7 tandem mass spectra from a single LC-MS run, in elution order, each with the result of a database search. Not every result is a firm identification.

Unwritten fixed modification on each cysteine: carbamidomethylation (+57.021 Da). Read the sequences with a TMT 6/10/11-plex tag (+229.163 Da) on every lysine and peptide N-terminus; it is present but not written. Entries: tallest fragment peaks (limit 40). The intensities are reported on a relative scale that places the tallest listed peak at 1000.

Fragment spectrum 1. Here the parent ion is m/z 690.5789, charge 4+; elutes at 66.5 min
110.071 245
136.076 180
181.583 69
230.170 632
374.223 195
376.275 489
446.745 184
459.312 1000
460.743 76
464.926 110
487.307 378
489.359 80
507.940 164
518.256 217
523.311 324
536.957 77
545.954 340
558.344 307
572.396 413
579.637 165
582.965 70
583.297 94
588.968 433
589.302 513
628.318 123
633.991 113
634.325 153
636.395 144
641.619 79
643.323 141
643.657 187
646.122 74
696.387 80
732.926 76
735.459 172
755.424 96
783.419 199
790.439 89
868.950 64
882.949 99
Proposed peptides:
1. GSIASS(ph)S(ph)HDKENEYIM(ox)K (prob. 25%)
2. GSIAS(ph)SS(ph)HDKENEYIM(ox)K (prob. 20%)
3. GSIAS(ph)S(ph)SHDKENEYIM(ox)K (prob. 20%)
4. GSIASS(ph)SHDKENEY(ph)IM(ox)K (prob. 10%)
5. other (prob. 25%)
The fragments leave the site open.
Measured neutral mass: 2758.286 Da
What each peak is (top candidate):
459.312: a3
230.170: cleaved tag
376.275: y1
572.396: y3-CH4SO
487.307: b3
523.311: y2
558.344: b4
110.071: immonium H
374.223: b2
136.076: immonium Y
735.459: y4-CH4SO
636.395: y3

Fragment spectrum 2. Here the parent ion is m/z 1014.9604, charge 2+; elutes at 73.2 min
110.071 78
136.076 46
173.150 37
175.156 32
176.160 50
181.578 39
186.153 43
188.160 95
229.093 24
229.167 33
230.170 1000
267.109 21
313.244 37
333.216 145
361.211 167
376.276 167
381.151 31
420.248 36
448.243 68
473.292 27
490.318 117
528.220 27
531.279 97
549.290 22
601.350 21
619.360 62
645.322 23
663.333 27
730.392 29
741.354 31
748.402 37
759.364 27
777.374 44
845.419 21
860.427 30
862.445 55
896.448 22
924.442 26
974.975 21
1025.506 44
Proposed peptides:
1. MSTNNFY(ph)NEENK (prob. 98%)
Modified residues: phosphorylation on Y7; Theoretical neutral mass: 2027.9066 Da; Error: -0.2 ppm; Intensity explained: 78%; Cleavages seen: 11 of 11; Measured neutral mass: 2027.906 Da
What each peak is:
230.170: cleaved tag
361.211: b1
376.276: y1
333.216: a1
490.318: y2
531.279: b3-H2O
448.243: b2
619.360: y3
862.445: y5
136.076: immonium Y
777.374: b5
748.402: y4
420.248: a2
730.392: y4-H2O
759.364: b5-H2O
473.292: y2-NH3
663.333: b4
924.442: b6
229.093: internal-NN
645.322: b4-H2O
896.448: a6
549.290: b3
845.419: y5-NH3
601.350: y3-H2O

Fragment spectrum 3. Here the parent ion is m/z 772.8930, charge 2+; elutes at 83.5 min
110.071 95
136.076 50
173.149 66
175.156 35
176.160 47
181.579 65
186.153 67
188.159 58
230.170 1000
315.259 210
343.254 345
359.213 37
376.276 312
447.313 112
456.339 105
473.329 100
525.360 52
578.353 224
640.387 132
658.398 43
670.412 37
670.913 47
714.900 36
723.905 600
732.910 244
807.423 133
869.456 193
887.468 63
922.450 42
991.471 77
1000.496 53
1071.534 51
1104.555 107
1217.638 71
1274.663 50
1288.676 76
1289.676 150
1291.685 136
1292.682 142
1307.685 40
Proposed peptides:
1. LIS(ph)DNDMAK (prob. 99%)
Modified residues: phosphorylation on S3; Theoretical neutral mass: 1543.7723 Da; Error: -0.5 ppm; Intensity explained: 68%; Cleavages seen: 7 of 8; Measured neutral mass: 1543.771 Da
What each peak is:
230.170: cleaved tag
723.905: parent-H3PO4^2+
343.254: b1
376.276: y1
578.353: y3
315.259: a1
869.456: b6-H3PO4
807.423: y5
640.387: b4-H3PO4
447.313: y2
1104.555: y8-H3PO4
456.339: b2
991.471: y7-H3PO4
1000.496: b7-H3PO4
525.360: b3-H3PO4
1071.534: b8-H3PO4
922.450: y6

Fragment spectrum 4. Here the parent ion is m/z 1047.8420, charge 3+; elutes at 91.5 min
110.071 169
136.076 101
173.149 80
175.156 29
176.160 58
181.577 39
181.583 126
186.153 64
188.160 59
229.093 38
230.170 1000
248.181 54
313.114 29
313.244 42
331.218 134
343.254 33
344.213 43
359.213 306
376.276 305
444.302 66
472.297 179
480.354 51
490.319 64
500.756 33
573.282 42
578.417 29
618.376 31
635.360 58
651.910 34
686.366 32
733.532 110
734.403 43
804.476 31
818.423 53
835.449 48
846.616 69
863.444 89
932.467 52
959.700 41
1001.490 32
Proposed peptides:
1. EIYS(ph)NNS(ph)ENVQGDNNDIIKK (prob. 99%)
Modified residues: phosphorylation on S4 and phosphorylation on S7; Theoretical neutral mass: 3140.5037 Da; Error: +0.2 ppm; Intensity explained: 67%; Cleavages seen: 8 of 19; Measured neutral mass: 3140.504 Da
What each peak is:
230.170: cleaved tag
359.213: b1
376.276: y1
472.297: b2
331.218: a1
733.532: y2
136.076: immonium Y
846.616: y3
444.302: a2
635.360: b3
818.423: b5-H3PO4
932.467: b6-H3PO4
480.354: y4^2+
959.700: y4
229.093: internal-NN
651.910: y7^2+

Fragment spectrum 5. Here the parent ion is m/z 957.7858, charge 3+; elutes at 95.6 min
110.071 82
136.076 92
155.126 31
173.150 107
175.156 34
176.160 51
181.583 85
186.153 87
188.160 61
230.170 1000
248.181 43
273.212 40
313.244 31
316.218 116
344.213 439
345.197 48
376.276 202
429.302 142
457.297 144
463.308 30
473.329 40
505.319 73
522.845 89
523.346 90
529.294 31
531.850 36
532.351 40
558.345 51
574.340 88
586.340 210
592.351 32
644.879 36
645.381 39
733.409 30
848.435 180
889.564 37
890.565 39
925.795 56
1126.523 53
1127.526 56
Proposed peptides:
1. NIEFDYDEDDEDLKS(ph)EK (prob. 98%)
Modified residues: phosphorylation on S15; Theoretical neutral mass: 2870.3355 Da; Error: +0.0 ppm; Intensity explained: 75%; Cleavages seen: 8 of 16; Measured neutral mass: 2870.336 Da
What each peak is:
230.170: cleaved tag
344.213: b1
586.340: b3
376.276: y1
848.435: b5
457.297: b2
429.302: a2
316.218: a1
136.076: immonium Y
523.346: y5-H3PO4^2+ 13C
522.845: y5-H3PO4^2+
574.340: y3-H3PO4
505.319: y2
1127.526: b7 13C
1126.523: b7
558.345: a3
645.381: y7-H3PO4^2+ 13C
644.879: y7-H3PO4^2+
733.409: b4

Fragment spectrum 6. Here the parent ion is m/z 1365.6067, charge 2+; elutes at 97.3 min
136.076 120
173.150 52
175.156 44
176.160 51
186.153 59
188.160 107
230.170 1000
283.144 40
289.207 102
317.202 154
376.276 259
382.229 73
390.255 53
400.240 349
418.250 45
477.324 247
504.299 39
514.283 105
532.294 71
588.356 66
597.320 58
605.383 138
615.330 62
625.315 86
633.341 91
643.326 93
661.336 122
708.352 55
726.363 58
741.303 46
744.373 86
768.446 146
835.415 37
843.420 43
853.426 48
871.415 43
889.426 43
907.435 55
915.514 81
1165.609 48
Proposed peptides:
1. STNEM(ox)Y(ph)VNADDSYFYQTK (prob. 85%)
2. ST(ph)NEM(ox)YVNADDSYFYQTK (prob. 10%)
The fragments leave the site open.
Modified residues: oxidation on M5 and phosphorylation on Y6; Theoretical neutral mass: 2729.1974 Da; Error: +0.5 ppm; Intensity explained: 76%; Cleavages seen: 10 of 17; Measured neutral mass: 2729.199 Da
What each peak is (top candidate):
230.170: cleaved tag
400.240: b2-H2O
376.276: y1
477.324: y2
317.202: b1
768.446: y4
605.383: y3
661.336: b4
136.076: immonium Y
514.283: b3-H2O
289.207: a1
643.326: b4-H2O
633.341: a4
744.373: b5-CH4SO
915.514: y5
532.294: b3
588.356: y3-NH3
390.255: a2
1165.609: y7
418.250: b2
504.299: a3

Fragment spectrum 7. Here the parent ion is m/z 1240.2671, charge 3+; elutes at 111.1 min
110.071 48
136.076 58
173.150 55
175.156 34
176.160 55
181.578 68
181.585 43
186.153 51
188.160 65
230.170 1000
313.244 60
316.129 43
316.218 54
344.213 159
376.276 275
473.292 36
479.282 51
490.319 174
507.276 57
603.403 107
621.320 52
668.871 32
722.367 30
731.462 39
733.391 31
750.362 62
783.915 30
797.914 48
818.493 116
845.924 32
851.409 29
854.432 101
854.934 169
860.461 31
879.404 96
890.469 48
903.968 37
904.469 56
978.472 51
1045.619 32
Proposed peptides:
1. NYNEEVKEENVLNT(ph)S(ph)YENISQLNK (prob. 45%)
2. NYNEEVKEENVLNTS(ph)Y(ph)ENISQLNK (prob. 30%)
3. NYNEEVKEENVLNT(ph)SY(ph)ENISQLNK (prob. 25%)
The fragments leave the site open.
Measured neutral mass: 3717.779 Da
What each peak is (top candidate):
230.170: cleaved tag
376.276: y1
490.319: y2
854.934: b10^2+ 13C
344.213: b1
818.493: y5
603.403: y3
854.432: b10^2+
879.404: b5
750.362: b4
136.076: immonium Y
507.276: b2
904.469: b11^2+ 13C
316.218: a1
621.320: b3
479.282: a2
978.472: b6
731.462: y4
903.968: b11^2+
473.292: y2-NH3
1045.619: y7
845.924: b10-NH3^2+
722.367: a4
851.409: y12-H3PO4^2+

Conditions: Organism of origin: Plasmodium falciparum 3D7. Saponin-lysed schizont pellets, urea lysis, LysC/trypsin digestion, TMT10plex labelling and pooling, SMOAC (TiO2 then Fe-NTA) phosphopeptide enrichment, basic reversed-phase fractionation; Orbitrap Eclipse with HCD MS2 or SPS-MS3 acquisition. The proteins underwent trypsin digestion. The spectra come from Orbitrap Eclipse, and fragmentation was by HCD.